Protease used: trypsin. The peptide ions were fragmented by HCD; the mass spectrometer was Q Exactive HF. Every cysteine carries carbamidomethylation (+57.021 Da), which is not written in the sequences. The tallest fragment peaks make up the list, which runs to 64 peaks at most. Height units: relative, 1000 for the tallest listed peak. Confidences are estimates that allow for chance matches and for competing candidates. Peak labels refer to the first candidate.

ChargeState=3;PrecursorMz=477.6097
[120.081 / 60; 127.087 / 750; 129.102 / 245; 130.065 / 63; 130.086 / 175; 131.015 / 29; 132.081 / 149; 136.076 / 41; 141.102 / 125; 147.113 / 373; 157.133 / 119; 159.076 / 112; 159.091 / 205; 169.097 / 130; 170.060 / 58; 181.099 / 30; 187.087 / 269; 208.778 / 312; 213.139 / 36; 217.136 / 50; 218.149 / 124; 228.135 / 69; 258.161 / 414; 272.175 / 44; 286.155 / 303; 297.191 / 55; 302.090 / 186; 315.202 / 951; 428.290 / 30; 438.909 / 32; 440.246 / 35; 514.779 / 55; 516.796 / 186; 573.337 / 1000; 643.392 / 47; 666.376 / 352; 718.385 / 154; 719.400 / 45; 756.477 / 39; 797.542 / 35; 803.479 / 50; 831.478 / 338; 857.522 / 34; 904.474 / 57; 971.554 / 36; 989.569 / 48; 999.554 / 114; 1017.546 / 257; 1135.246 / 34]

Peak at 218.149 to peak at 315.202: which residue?
The two peaks differ by 97.053; this matches proline (P), residue mass 97.053.

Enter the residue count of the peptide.
12 residues.

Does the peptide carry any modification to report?
Modifications to report: none.

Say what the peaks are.
y(1) (147.113); y(2) (218.149); y(3) (315.202); y(4) (428.290); y(9)++ (516.796); y(10)++ (573.337); y(11)++ (666.376); b(2) (286.155); b(7) (904.474); y(1)-H2O (129.102); y(1)-NH3 (130.086); y(3)-H2O (297.191); a(2) (258.161); internal-PA-CO (141.102); internal-PA (169.097); Imm-Y (136.076); Imm-W (159.091)

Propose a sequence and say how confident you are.
VWIYRGEVLPAK, probability 99%